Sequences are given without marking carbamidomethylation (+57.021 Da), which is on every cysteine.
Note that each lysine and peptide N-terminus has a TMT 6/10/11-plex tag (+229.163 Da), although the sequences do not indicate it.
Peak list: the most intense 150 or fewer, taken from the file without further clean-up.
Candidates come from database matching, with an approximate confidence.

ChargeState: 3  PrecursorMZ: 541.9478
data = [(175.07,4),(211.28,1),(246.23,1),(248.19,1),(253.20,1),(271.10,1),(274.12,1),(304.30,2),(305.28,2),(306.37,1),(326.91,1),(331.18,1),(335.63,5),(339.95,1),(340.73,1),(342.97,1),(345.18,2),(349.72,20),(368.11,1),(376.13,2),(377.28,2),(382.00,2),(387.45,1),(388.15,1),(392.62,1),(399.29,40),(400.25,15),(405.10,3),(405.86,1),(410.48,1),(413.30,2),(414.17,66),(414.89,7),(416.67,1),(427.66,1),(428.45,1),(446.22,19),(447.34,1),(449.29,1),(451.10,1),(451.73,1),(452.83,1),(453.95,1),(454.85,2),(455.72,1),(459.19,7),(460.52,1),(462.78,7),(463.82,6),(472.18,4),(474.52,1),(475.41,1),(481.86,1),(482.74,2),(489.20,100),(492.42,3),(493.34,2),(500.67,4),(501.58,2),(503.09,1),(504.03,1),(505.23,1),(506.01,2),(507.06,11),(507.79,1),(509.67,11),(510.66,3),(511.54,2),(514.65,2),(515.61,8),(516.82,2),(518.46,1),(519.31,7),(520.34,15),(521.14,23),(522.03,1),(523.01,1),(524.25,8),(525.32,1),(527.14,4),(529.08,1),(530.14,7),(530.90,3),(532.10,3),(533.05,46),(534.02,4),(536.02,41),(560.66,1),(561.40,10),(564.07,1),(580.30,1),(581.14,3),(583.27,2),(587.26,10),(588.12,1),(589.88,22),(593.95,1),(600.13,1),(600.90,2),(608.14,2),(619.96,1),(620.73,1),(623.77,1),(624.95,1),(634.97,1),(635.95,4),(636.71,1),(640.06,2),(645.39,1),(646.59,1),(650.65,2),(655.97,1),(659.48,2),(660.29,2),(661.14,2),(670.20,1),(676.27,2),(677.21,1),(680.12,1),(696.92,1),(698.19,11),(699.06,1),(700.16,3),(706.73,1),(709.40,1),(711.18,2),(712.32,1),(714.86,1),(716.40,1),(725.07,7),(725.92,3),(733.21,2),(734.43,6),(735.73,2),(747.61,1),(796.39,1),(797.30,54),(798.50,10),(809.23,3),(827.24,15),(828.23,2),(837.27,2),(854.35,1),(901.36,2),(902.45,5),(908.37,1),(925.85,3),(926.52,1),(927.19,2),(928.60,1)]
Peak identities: 175.07 y1; 349.72 b4++; 399.29 y7++; 414.17 b5++; 446.22 b2; 447.34 b2 isotope; 459.19 y4; 462.78 b6++; 519.31 b7++; 533.05 a3; 536.02 precursor-H2O+++; 561.40 b3; 587.26 y5; 588.12 y5 isotope; 589.88 y10++; 698.19 b4; 699.06 b4 isotope; 797.30 y7; 827.24 b5; 828.23 b5 isotope
Top hit: TDDHEPLQNAVR (confident, 99%)
Precursor mass error: +0.0 ppm
Protein match: Contactin-associated protein like 5-1 (Cntnap5a, Q0V8T9)
Species: Mus musculus

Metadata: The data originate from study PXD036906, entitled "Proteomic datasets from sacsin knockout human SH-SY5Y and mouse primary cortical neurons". Taxonomy: Mus musculus. Lysates acetone precipitated, reduced, alkylated, trypsin digested, TMT labelled and mixed, high pH reversed-phase fractionated into 24 concatenated fractions; nanoLC C18 on Orbitrap Fusion Lumos in SPS-MS3 mode. Digestion enzyme: trypsin. Spectra were acquired by CID fragmentation. MS2 resolution: low (0.5 m/z tolerance).